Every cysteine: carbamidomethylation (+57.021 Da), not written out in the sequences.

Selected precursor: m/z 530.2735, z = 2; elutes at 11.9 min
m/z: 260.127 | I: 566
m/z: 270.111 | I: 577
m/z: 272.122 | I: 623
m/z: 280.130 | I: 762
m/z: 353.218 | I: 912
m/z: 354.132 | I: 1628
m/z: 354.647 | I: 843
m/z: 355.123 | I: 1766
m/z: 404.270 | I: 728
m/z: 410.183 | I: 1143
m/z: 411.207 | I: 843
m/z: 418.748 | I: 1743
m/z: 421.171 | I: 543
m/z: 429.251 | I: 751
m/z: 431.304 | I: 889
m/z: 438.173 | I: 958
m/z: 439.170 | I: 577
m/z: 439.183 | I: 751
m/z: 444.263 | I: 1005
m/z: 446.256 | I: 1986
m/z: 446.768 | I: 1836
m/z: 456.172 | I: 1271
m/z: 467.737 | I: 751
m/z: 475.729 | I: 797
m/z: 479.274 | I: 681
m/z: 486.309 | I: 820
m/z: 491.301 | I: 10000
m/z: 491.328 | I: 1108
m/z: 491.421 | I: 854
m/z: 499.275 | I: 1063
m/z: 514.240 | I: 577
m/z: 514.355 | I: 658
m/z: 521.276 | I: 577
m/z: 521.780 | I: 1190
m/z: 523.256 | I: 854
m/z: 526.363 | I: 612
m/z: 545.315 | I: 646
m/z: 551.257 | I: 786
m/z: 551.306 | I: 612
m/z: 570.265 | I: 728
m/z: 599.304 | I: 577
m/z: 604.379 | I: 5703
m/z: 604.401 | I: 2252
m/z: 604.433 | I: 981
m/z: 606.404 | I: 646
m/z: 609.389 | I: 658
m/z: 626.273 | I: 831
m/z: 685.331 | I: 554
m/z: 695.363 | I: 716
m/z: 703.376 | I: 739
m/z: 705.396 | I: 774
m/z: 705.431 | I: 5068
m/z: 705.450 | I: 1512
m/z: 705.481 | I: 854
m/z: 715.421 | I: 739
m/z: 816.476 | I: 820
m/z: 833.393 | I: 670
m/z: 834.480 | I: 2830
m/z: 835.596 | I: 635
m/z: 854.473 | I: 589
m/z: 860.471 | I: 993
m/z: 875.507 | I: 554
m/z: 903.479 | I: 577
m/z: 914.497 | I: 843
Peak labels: 404.270 (y3 +TKR) | 491.301 (y4 +S) | 604.379 (y5 +I) | 705.431 (y6 +T) | 353.218 (y6++) | 834.480 (y7 +E) | 446.256 (y8++ +G) | 355.123 (b4) | 456.172 (b5 +T) | 816.476 (y7-H2O) | 438.173 (b5-H2O) | 551.257 (b6-H2O) | 521.276 (parent-H2O++)
Candidates:
1. AN[Ammonia-loss]GETISTKR, 0.65
2. something else, 0.35

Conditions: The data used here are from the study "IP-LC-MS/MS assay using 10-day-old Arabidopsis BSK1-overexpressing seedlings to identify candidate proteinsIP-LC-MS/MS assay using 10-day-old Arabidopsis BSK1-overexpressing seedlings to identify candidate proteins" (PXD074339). The biological material was derived from Arabidopsis thaliana. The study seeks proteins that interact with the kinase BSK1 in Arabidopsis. Sample conditions: material: seedlings; time: 10 days; extract: anti-GFP immunoprecipitation. Protein digestion was performed with trypsin. Mass spectrometer: timsTOF Pro. Fragmentation method: CID.